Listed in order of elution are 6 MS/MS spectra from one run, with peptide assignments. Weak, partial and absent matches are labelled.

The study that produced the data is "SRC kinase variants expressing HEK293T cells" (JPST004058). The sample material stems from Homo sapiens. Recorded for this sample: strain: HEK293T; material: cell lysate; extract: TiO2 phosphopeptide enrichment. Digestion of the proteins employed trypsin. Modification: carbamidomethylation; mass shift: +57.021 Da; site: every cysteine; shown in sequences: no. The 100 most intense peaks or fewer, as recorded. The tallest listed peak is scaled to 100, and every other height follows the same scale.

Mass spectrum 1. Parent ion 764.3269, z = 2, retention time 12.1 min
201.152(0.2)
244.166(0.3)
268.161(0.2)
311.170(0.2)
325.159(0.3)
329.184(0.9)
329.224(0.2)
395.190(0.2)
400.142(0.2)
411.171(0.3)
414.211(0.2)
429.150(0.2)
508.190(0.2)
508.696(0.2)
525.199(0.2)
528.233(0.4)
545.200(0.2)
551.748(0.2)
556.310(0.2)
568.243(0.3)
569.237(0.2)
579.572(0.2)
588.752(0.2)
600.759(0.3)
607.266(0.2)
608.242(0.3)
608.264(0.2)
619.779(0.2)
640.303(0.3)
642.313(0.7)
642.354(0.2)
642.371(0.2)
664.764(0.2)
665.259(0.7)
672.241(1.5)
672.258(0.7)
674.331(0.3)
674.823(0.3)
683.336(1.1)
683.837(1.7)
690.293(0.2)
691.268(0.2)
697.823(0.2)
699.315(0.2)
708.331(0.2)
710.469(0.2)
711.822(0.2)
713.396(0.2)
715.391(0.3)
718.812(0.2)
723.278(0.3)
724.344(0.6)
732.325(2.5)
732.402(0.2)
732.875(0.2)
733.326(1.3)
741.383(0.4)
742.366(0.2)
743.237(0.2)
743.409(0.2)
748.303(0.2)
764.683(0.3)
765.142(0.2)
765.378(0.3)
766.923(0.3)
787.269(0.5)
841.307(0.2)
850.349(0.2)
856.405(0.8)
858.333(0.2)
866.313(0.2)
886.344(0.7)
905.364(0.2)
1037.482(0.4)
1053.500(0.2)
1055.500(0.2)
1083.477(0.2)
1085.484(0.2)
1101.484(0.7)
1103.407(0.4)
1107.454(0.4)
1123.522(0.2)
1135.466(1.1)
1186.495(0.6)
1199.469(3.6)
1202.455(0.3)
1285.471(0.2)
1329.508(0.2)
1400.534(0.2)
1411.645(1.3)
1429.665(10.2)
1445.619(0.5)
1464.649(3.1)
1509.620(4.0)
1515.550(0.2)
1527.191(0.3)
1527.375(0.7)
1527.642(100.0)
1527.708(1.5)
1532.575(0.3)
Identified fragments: 1527.642 [precursor] | 1199.469 [y10] | 732.325 [precursor-CH4SO++] | 672.241 [y5] | 1135.466 [y10-CH4SO] | 329.184 [b3] | 856.405 [b8] | 886.344 [y7] | 642.313 [b6] | 1101.484 [y10-H3PO4] | 1186.495 [b11-H3PO4] | 724.344 [b7-NH3] | 787.269 [y6] | 741.383 [b7] | 244.166 [y2] | 608.242 [y5-CH4SO] | 411.171 [y3] | 508.696 [y8++ M+1] | 525.199 [y4] | 664.764 [y11++] | 508.190 [y8++] | 691.268 [b12++] | 311.170 [b3-H2O]
ID: KAEPSEVDM(ox)NS(ph)PK [weak, 60%]

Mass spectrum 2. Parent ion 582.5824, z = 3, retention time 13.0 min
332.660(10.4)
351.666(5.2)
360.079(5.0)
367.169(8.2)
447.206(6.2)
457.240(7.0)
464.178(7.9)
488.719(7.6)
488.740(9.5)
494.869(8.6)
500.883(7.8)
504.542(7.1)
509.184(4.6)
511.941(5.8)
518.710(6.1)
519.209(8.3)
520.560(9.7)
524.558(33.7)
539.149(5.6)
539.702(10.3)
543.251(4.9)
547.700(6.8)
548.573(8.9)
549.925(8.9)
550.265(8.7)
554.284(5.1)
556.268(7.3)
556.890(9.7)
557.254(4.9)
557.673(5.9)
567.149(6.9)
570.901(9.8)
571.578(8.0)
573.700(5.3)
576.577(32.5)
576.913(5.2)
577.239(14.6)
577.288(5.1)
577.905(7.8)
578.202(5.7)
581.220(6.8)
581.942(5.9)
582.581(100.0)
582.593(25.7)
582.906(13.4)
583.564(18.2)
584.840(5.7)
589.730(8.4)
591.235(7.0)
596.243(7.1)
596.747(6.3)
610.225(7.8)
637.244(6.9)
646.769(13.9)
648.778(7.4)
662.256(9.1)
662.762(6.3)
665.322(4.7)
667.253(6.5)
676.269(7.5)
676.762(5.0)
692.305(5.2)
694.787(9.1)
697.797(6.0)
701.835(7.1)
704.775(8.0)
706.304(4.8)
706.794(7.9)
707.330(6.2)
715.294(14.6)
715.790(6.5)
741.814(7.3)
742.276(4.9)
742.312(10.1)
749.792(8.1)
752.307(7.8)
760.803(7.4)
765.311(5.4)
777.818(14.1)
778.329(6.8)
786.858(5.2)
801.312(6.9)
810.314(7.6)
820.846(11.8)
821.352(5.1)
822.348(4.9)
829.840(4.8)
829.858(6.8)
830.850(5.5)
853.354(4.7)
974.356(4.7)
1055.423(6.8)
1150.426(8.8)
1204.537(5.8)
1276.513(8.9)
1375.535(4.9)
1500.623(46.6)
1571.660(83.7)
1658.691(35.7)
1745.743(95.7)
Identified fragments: 582.581 [precursor+++] | 1571.660 [y13] | 1500.623 [y12] | 1658.691 [y14] | 524.558 [y13+++] | 576.577 [precursor-H2O+++] | 715.294 [y11++] | 777.818 [y13-NH3++] | 646.769 [y10++] | 820.846 [y14-H2O++] | 742.312 [y12-NH3++] | 549.925 [precursor-H3PO4+++] | 519.209 [y8-NH3++] | 367.169 [internal SAAH] | 749.792 [b13++] | 706.794 [y11-NH3++] | 500.883 [y12+++] | 610.225 [b11-H2O++] | 752.307 [y5] | 488.719 [b10-H2O++] | 676.269 [b12++] | 741.814 [y12-H2O++] | 596.243 [y9++] | 829.858 [y14++] | 667.253 [b12-H2O++] | 715.790 [y11++ M+1] | 596.747 [y9++ M+1] | 447.206 [internal AHTH] | 518.710 [y8-H2O++] | 576.913 [precursor-H2O+++ M+1] | 692.305 [b7] | 821.352 [y14-H2O++ M+1] | 706.304 [y11-H2O++] | 853.354 [y6]
ID: SSAAHTHSNTY(ph)NFTK [very strong, 98%]

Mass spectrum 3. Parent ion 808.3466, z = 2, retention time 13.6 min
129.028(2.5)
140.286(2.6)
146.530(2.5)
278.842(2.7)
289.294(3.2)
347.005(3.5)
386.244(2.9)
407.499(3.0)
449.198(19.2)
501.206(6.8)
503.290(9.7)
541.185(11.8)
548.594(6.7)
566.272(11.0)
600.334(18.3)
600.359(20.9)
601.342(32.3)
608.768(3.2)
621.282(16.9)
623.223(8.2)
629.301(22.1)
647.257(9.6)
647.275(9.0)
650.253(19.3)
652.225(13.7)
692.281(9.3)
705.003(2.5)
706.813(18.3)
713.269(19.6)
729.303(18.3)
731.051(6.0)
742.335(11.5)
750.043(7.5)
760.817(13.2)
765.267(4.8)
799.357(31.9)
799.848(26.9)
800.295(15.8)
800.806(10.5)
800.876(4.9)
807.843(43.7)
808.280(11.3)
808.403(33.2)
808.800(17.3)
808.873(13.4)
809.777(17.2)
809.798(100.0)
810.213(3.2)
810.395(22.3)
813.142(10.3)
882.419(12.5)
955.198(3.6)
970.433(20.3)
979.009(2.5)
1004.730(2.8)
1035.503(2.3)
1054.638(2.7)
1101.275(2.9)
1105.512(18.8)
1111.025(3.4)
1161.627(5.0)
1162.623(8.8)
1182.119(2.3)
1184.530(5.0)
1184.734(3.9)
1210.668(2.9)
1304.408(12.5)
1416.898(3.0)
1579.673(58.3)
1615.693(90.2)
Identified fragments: 1615.693 [precursor] | 799.357 [precursor-H2O++] | 799.848 [precursor-NH3++] | 600.334 [y6] | 729.303 [y14++] | 621.282 [y12++] | 503.290 [y5] | 647.257 [b7] | 1184.530 [y11]
ID: SATDGNTSTT(ph)PPTSAK [weak, 40%]; alternatively SATDGNTS(ph)TTPPTSAK [very weak, 25%]; alternatively SATDGNTST(ph)TPPTSAK [very weak, 20%]

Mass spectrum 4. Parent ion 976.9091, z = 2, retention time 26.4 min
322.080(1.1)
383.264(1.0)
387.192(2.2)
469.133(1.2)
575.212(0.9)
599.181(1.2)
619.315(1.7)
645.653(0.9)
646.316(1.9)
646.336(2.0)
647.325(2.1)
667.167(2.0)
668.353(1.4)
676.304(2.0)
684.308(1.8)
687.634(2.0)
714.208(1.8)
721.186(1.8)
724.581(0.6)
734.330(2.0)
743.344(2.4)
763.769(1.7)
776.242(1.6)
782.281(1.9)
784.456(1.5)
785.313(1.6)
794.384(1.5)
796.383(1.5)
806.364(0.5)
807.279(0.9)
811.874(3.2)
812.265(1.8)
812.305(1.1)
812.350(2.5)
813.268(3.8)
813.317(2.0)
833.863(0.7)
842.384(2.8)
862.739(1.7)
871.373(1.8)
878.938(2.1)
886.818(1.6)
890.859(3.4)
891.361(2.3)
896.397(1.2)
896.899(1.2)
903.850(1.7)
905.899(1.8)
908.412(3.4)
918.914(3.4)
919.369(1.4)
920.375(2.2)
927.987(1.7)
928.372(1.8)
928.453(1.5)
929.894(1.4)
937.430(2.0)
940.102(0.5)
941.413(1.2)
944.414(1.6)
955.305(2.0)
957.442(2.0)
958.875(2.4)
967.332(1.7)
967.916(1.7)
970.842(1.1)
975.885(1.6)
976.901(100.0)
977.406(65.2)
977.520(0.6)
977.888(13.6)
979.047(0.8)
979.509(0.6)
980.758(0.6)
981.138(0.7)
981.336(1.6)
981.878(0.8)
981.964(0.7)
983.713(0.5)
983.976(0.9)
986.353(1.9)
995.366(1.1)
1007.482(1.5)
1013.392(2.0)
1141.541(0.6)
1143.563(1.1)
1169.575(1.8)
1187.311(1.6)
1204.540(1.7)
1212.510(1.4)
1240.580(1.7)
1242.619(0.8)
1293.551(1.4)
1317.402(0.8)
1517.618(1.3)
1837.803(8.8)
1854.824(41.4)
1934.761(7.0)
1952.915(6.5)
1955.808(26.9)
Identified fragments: 976.901 [precursor++] | 977.406 [precursor++ M+1] | 890.859 [y14++] | 891.361 [y14++ M+1] | 734.330 [y12-NH3++] | 813.317 [y6] | 646.316 [y5] | 812.265 [b7] | 903.850 [b15++] | 1240.580 [y10] | 1517.618 [b13] | 941.413 [y7] | 469.133 [b4] | 322.080 [b3-H2O] | 1141.541 [y9]
ID: ATS(ph)EEDVSIKS(ph)PICEK [strong, 85%]; alternatively AT(ph)SEEDVSIKS(ph)PICEK [very weak, 5%]

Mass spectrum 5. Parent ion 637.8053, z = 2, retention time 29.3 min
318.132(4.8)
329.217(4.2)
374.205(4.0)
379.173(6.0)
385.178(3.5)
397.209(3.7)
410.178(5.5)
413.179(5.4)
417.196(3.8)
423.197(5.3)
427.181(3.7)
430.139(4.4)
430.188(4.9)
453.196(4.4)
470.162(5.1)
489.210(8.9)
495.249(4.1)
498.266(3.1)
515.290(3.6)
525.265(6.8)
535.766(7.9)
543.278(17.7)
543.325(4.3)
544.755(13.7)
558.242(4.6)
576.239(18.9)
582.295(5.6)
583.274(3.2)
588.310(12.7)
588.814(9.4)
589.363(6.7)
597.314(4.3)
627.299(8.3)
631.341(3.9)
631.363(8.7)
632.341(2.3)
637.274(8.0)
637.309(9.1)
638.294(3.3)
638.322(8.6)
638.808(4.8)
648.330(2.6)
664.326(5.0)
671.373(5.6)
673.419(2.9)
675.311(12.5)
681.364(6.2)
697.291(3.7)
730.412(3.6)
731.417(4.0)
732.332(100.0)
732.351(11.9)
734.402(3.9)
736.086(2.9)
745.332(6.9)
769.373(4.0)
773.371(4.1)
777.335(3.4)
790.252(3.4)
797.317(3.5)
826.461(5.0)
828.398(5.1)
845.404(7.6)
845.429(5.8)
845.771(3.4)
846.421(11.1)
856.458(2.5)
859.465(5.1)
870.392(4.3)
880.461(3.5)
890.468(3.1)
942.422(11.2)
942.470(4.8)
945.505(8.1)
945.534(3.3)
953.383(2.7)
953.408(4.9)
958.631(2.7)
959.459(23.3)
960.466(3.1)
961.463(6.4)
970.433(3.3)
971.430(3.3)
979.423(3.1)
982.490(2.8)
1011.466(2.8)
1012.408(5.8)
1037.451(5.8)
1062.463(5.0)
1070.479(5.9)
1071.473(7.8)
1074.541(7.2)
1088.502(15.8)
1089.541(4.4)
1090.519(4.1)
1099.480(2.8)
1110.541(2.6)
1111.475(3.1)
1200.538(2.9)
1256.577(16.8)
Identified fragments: 732.332 [y6] | 959.459 [y8] | 576.239 [y4] | 543.278 [b5] | 1088.502 [y9] | 544.755 [y9++] | 675.311 [y5] | 489.210 [y3] | 1071.473 [y9-NH3] | 525.265 [b5-H2O] | 1012.408 [b9-NH3] | 828.398 [y7-NH3] | 430.188 [b4] | 430.139 [internal VSY(ph)] | 769.373 [b8-NH3] | 583.274 [b6-NH3] | 1111.475 [b10-NH3] | 960.466 [y8 M+1]
ID: SVENLGVSY(ph)VK [very strong, 99%]

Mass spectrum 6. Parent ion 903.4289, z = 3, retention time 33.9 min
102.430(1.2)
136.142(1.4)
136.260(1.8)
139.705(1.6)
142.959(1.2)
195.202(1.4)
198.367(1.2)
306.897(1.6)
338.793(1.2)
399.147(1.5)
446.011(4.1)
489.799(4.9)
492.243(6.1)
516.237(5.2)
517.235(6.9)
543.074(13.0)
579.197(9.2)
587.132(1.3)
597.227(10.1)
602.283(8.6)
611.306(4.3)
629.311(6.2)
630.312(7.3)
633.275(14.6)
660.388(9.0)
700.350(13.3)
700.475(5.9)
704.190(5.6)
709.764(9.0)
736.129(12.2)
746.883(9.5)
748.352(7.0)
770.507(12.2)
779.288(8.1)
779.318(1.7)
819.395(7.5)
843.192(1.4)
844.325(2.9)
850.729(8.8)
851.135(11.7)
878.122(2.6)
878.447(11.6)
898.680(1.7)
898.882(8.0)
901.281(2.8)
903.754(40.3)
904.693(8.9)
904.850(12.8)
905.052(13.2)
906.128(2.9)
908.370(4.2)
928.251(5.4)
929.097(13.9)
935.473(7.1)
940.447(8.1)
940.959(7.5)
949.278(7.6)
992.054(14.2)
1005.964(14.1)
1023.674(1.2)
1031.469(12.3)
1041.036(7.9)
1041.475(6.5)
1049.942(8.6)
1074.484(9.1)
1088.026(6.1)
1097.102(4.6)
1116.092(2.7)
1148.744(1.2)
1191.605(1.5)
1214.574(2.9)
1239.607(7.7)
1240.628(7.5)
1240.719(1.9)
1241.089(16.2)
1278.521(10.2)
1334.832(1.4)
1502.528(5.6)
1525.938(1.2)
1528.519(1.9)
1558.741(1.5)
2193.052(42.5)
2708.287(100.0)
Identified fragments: 2708.287 [precursor] | 2193.052 [y20] | 700.350 [b7] | 1031.469 [y19-H2O++] | 940.447 [y17++] | 1239.607 [y23++] | 819.395 [y15++] | 629.311 [b6] | 1088.026 [y20-H2O++] | 516.237 [b5] | 611.306 [b6-H2O] | 399.147 [b4-H2O]
ID: TEADVLAENQVLDSSAPKS(ph)PSQDVK [weak, 60%]; alternatively TEADVLAENQVLDSSAPKSPS(ph)QDVK [very weak, 15%]; alternatively TEADVLAENQVLDSS(ph)APKSPSQDVK [very weak, 5%]; alternatively TEADVLAENQVLDS(ph)SAPKSPSQDVK [very weak, 5%]